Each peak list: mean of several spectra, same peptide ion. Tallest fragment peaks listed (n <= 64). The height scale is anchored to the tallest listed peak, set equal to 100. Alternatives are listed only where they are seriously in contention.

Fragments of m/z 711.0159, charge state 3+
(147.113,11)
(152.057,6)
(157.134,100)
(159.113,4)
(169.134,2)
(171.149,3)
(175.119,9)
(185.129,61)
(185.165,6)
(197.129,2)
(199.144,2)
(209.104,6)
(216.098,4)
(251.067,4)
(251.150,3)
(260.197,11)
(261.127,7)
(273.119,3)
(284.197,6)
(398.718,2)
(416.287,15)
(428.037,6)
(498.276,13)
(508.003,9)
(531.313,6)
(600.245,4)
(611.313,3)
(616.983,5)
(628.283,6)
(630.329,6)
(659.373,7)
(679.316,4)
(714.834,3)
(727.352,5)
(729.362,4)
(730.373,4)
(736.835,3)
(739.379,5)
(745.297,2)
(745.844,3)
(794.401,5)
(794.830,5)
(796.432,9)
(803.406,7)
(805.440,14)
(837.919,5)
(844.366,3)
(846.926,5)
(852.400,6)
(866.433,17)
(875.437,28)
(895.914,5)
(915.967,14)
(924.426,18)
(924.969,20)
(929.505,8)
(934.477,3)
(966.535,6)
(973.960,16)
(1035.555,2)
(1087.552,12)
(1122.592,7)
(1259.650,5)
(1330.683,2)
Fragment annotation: 147.11 [y1 +K], 260.20 [y2 +L], 416.29 [y4 +GV], 531.31 [y5 +D], 659.37 [y6 +Q], 796.43 [y7 +H], 398.72 [y7++], 966.54 [y9 +GI], 679.32 [y12++ +H(+79.97)SS], 714.83 [y13++ +A], 852.40 [y16++ +GAF], 895.91 [y17++ +S], 924.43 [y18++ +G], 973.96 [y19++ +V], 185.13 [b2 +AI], 284.20 [b3 +V], 736.84 [b15++], 1035.56 [y10-H2O], 1122.59 [y11-H2O], 157.13 [a2], 216.10 [internal SGA], 251.15 [internal IH], 273.12 [internal GSGA]
Sequence: AIVGSGAFAH(+79.97)SSGIHQDGVLK
Confidence in the match: 99%
PTMs: phosphorylation on H10
Molecular formula: C90H144N27O31P
Calculated monoisotopic mass: 2130.0259 Da
Share of listed intensity explained: 53%
Protein match: 2-isopropylmalate synthase (leuA, P09151)
Residues the ladder does not order: A1-I2, G6-F8, H10-S12, G13-I14, G18-V19

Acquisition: The sample material stems from Escherichia coli. Fragmentation type: HCD.